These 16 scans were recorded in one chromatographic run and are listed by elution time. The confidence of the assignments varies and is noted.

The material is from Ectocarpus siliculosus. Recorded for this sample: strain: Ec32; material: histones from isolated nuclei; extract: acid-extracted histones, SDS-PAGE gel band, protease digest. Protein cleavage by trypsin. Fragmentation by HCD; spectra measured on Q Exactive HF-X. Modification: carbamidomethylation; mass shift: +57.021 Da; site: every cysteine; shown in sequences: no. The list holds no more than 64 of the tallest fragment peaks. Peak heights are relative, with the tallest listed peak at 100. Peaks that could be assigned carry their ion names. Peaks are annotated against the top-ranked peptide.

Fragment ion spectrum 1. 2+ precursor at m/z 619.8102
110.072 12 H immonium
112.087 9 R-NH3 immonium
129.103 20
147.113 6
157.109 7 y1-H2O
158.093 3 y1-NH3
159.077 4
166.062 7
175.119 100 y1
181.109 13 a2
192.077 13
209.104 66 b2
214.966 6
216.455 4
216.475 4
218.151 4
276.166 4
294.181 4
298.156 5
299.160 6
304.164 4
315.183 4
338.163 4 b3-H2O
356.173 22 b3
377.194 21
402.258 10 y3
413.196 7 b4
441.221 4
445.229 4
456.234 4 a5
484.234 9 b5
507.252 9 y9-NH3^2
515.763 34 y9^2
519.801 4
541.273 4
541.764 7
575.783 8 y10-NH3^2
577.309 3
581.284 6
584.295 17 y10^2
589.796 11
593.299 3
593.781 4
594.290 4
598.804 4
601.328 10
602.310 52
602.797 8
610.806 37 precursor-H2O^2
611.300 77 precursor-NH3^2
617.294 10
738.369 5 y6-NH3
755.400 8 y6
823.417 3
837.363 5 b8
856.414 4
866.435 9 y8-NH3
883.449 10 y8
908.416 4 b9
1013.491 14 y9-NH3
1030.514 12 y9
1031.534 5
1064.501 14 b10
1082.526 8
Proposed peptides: {"AHFGAHSEARR": "99%"}
Formula: C52H79N21O15
Share of listed intensity explained: 66%
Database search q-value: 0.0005

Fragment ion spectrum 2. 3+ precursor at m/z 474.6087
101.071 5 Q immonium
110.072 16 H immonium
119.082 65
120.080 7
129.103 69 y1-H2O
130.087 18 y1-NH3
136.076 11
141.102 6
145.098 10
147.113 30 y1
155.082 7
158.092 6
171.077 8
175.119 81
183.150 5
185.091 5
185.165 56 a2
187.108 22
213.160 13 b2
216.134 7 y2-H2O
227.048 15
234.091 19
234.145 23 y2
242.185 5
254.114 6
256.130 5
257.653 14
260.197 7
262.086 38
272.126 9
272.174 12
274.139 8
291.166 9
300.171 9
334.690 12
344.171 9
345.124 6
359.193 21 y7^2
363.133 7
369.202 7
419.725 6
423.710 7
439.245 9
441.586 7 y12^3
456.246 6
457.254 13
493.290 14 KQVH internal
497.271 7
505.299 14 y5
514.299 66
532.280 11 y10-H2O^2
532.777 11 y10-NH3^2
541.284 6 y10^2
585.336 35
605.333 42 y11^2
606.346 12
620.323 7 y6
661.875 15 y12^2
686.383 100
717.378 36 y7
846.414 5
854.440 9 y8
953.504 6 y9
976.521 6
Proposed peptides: {"VLKQVHPDTGISK": "99%"}
Formula: C63H108N18O19
Share of listed intensity explained: 38%
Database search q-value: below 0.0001
Apparently also in the isolation window: TCTAPIER, 2+, precursor 474.23. Ions: y1 175.119, b2 262.086, b3 363.133, y4 514.299, y5 585.336, y6 686.383, y7 846.414

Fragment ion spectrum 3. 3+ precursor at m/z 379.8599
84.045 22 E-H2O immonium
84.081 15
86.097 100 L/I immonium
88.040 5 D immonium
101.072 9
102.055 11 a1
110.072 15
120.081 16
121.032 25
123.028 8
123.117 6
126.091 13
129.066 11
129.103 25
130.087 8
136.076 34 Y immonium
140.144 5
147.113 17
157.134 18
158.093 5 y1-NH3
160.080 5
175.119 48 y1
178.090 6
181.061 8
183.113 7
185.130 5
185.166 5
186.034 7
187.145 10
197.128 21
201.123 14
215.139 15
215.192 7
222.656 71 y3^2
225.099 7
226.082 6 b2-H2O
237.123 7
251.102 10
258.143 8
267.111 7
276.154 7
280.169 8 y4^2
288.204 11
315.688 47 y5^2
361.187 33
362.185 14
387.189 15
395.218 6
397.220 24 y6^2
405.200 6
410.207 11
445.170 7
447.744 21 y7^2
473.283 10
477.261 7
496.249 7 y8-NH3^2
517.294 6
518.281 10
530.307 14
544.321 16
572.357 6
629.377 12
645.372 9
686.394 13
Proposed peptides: {"ENTYADLRR": "99%"}
Formula: C47H76N16O17
Share of listed intensity explained: 43%
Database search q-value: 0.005

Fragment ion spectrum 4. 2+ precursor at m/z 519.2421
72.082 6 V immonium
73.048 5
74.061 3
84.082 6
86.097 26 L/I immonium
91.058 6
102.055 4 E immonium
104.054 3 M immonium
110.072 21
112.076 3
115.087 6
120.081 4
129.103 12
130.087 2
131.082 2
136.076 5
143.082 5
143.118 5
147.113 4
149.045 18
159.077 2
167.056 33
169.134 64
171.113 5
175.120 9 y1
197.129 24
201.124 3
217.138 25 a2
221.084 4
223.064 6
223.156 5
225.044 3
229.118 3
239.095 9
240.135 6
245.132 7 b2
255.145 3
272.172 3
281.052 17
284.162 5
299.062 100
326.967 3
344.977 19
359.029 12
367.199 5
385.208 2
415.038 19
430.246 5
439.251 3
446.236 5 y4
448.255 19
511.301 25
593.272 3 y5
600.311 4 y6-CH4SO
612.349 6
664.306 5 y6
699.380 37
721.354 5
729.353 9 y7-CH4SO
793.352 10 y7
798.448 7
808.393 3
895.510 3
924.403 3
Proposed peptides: {"LMEAM(ox)GVDR": "90%"}
Formula: C41H72N12O15S2
Share of listed intensity explained: 17%
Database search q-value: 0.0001

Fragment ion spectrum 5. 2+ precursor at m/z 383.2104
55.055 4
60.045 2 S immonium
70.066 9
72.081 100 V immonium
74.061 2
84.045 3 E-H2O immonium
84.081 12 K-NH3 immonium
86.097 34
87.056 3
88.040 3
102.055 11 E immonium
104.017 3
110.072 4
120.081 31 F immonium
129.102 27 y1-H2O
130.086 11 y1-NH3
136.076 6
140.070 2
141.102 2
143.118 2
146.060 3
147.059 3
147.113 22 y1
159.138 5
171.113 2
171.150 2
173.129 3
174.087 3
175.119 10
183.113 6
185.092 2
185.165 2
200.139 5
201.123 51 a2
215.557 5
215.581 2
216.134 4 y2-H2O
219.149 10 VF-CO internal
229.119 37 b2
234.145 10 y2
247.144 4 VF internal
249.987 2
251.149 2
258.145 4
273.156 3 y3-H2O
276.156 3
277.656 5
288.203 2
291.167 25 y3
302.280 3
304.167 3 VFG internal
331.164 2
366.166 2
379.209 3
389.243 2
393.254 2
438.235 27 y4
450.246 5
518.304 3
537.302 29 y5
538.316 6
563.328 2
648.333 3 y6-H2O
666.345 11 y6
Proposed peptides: {"VEVFGSK": "99%"}
Formula: C35H56N8O11
Share of listed intensity explained: 71%
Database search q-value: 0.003

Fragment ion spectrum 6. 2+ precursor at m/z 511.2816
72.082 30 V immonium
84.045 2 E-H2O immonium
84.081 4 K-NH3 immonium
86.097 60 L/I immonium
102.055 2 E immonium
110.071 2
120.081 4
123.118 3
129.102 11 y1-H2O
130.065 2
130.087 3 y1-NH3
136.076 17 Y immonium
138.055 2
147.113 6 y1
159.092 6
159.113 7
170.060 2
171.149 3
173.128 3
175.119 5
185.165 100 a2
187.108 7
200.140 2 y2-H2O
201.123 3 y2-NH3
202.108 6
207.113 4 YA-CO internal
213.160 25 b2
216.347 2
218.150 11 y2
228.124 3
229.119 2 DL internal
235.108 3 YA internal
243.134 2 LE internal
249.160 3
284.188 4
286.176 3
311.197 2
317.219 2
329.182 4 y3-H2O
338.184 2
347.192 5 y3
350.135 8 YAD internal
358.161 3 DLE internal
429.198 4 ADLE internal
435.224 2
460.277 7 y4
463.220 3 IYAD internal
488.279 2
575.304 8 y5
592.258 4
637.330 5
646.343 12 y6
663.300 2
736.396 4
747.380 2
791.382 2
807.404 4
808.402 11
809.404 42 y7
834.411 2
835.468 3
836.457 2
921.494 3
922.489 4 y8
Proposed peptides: {"VIYADLEAK": "99%"}
Formula: C47H76N10O15
Share of listed intensity explained: 76%
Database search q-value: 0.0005
Apparently also in the isolation window: SVVVAVEYR, 2+, precursor 511.29. Ions: y1 175.119, b2 187.108, b3 286.176, y2 338.184, y5 637.330, y6 736.396, y7 835.468

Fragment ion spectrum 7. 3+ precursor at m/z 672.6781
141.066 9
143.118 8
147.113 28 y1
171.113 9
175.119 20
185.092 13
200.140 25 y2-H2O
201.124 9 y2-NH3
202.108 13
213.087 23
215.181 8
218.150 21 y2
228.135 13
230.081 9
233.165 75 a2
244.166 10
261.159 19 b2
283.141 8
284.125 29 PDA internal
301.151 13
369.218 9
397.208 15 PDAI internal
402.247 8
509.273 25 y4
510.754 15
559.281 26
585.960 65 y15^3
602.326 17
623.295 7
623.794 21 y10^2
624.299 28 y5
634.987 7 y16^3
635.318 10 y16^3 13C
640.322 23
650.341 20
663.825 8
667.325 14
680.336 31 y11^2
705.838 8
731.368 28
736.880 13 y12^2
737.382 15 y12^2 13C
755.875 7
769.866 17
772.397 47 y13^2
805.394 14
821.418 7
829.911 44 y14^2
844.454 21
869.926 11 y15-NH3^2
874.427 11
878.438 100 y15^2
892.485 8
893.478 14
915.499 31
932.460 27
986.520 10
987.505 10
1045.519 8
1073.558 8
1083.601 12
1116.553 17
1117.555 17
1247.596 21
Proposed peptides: {"IFPDAIIHREEADYQAK": "99%"}
Formula: C91H138N24O28
Share of listed intensity explained: 52%
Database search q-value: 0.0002

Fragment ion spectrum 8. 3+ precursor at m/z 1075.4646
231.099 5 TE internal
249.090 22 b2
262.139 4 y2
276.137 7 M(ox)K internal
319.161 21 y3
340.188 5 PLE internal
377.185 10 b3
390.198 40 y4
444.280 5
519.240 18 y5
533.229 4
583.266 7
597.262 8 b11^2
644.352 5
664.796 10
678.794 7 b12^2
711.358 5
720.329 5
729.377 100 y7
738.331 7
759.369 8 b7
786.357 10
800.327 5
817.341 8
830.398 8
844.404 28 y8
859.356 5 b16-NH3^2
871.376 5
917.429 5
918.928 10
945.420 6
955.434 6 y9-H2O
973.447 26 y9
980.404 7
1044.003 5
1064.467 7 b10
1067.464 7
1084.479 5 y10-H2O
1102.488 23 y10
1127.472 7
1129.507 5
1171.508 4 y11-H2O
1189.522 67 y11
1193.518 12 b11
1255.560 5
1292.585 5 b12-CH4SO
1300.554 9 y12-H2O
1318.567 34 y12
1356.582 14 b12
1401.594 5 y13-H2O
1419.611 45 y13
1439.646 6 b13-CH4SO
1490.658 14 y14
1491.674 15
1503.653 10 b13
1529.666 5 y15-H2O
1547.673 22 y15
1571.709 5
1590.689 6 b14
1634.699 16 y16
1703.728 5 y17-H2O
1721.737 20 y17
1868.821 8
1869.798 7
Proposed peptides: {"TM(ox)KPGLDASM(ox)EYFSSGATESEEDPLEAGDK": "99%"}
Formula: C134H206N32O56S2
Share of listed intensity explained: 79%
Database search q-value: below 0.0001

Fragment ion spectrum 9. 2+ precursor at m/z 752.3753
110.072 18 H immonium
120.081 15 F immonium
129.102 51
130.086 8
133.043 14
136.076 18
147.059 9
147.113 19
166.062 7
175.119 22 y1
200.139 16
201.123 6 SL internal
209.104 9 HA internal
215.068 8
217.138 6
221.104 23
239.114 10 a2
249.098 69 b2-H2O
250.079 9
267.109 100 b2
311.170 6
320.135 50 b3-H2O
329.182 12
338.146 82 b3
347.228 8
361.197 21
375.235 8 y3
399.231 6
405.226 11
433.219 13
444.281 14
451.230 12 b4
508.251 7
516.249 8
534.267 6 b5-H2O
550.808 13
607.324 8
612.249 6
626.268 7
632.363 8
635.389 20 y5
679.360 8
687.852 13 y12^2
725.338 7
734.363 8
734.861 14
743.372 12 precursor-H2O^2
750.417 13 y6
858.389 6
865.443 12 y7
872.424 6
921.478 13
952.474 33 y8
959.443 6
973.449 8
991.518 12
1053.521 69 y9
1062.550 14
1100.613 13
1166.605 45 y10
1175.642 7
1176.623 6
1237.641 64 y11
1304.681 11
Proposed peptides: {"EHALTSDDLFSLR": "99%"}
Formula: C65H102N18O23
Share of listed intensity explained: 59%
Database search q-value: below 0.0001
Apparently also in the isolation window: AKELADMIGEVSIK, 2+, precursor 752.41. Ions: y1 147.113, b2 200.139, b3 329.182, y3 347.228, y6 632.363, y9 991.518, y10 1062.550, y11 1175.642, y12 1304.681

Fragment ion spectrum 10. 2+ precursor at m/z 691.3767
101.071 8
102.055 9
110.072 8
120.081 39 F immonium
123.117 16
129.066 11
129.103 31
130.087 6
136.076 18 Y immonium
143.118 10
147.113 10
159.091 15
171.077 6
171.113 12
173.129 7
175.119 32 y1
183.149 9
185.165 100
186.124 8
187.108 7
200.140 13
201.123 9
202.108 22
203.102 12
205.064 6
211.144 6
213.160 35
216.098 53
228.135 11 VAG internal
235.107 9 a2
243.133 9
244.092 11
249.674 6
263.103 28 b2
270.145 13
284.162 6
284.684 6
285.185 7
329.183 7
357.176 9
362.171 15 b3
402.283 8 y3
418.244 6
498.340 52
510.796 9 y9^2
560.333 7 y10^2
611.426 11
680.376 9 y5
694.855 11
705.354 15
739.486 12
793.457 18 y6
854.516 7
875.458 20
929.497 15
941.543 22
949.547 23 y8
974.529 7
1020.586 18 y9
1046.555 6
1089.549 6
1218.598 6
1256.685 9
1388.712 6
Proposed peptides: {"FDVAGVLYDKVR": "99%"}
Formula: C64H100N16O18
Share of listed intensity explained: 25%
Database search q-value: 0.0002
Apparently also in the isolation window: VISSIEGKDTVSDQLPLIR, 3+, precursor 690.72. Ions: b2 213.160, y4 498.340, y5 611.426, y6 739.486, y7 854.516, b9 929.497, y8 941.543, y11 1256.685

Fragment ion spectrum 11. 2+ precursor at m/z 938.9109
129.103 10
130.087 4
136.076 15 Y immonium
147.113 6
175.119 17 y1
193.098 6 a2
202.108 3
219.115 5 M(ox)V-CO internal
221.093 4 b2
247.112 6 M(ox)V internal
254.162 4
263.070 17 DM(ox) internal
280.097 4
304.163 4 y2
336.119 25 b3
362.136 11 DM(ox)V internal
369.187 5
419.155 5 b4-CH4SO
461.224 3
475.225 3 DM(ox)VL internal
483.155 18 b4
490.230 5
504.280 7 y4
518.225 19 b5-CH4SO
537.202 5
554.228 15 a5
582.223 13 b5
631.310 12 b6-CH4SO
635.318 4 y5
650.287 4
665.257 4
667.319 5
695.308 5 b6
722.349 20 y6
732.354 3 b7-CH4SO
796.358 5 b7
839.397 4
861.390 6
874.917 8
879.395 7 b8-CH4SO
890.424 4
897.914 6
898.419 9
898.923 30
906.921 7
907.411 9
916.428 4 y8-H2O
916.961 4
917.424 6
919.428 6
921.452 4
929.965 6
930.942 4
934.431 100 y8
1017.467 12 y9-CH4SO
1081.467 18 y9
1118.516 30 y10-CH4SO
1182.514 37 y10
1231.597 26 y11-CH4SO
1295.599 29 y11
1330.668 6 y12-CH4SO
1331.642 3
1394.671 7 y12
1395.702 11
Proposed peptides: {"GYDM(ox)VLTM(ox)PDSMSLER": "99%"}
Formula: C77H125N19O29S3
Share of listed intensity explained: 73%
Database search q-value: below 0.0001

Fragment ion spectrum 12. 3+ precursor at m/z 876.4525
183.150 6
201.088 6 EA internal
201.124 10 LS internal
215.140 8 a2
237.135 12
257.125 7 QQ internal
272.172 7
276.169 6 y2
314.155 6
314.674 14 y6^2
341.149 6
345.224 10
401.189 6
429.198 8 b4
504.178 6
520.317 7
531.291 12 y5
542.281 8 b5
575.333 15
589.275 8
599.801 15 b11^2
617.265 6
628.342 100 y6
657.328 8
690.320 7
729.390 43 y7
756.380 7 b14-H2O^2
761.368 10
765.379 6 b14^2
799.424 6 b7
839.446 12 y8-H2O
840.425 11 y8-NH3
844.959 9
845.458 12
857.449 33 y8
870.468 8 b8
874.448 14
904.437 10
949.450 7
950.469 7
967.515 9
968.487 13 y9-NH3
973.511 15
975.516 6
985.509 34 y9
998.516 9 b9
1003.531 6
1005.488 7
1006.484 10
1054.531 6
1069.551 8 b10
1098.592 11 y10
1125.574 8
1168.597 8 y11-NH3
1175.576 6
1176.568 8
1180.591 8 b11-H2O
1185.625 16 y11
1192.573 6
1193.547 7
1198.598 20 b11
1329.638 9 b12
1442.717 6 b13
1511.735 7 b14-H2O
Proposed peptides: {"EIDALKEAQAEMLSLQQTPPSATR": "99%"}
Formula: C111H187N31O40S
Share of listed intensity explained: 63%
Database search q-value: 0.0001

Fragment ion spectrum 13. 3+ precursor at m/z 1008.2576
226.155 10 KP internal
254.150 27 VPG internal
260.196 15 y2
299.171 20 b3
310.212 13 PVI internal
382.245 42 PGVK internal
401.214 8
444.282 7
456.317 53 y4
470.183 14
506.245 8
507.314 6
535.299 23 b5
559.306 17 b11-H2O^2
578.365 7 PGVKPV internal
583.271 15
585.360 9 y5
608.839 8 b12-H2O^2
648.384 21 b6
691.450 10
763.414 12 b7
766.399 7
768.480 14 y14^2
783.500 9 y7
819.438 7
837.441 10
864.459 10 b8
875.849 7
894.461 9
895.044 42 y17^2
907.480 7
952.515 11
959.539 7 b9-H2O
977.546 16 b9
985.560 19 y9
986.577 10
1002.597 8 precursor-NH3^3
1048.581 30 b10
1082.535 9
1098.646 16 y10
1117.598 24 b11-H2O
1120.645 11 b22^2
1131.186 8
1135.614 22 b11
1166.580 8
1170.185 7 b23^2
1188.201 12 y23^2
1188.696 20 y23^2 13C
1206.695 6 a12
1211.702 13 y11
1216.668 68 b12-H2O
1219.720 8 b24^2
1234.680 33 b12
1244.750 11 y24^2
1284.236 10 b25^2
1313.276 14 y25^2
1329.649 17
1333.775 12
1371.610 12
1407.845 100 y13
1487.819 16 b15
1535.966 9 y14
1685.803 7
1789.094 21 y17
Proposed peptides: {"IGQVHLDTLASVPGVKPVIISDVVEPVLK": "99%"}
Formula: C139H236N34O40
Share of listed intensity explained: 80%
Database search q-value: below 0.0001

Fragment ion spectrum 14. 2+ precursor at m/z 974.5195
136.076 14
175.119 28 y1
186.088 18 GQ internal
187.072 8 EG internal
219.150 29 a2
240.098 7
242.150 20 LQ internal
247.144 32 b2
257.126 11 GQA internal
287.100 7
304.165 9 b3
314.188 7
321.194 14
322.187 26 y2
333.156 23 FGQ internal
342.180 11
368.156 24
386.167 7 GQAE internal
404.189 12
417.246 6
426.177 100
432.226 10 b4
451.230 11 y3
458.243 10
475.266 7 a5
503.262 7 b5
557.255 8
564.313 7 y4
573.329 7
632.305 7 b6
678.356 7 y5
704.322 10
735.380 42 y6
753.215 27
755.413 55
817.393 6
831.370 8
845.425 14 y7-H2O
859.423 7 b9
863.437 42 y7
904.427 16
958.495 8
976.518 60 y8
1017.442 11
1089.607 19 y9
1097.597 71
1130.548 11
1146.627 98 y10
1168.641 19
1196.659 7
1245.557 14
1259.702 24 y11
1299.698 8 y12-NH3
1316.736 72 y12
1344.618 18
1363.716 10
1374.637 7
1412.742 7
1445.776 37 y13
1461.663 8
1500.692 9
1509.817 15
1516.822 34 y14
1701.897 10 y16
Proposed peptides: {"VFGQAEGLGLLQGNLEFR": "99%"}
Formula: C88H138N24O26
Share of listed intensity explained: 57%
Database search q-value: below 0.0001

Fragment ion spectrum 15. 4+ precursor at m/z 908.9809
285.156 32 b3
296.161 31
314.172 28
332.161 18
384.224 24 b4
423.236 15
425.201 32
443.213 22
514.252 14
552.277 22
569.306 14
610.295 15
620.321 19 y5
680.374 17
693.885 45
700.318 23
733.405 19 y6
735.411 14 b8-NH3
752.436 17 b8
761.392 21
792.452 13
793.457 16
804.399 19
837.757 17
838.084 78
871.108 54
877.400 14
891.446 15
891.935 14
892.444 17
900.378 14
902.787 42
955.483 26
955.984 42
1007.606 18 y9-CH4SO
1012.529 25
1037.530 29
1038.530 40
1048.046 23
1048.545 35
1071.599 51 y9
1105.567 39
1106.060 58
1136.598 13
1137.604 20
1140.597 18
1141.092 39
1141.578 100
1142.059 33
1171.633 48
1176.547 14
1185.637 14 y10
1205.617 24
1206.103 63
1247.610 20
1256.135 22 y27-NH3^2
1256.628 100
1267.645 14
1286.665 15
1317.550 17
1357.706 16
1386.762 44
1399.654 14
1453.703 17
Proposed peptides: {"NLGVPSALPGQAAGGLSGLGAAGAGGFQANPQLLAQVM(ox)R": "60%"}

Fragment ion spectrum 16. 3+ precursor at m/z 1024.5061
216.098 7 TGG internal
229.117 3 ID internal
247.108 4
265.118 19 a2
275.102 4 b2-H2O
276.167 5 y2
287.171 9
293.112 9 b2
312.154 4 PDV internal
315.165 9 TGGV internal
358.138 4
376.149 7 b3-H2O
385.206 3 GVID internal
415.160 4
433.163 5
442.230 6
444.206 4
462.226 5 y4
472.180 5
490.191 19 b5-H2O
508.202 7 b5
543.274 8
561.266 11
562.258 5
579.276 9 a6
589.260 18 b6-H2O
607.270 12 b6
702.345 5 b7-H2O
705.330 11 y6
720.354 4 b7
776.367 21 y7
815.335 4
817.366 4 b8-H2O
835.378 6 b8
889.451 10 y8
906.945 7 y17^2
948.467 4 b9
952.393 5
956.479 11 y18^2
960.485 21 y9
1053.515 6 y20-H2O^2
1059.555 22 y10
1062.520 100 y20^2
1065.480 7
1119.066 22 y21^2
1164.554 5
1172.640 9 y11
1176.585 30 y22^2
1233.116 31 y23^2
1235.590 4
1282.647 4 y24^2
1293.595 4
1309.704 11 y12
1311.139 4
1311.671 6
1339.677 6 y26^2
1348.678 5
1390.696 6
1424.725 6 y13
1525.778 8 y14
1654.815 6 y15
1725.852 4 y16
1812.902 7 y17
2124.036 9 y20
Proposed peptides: {"EYTGGVIDIPDVSAETDHIVAIAGWGETR": "99%"}
Formula: C135H207N35O47
Share of listed intensity explained: 82%
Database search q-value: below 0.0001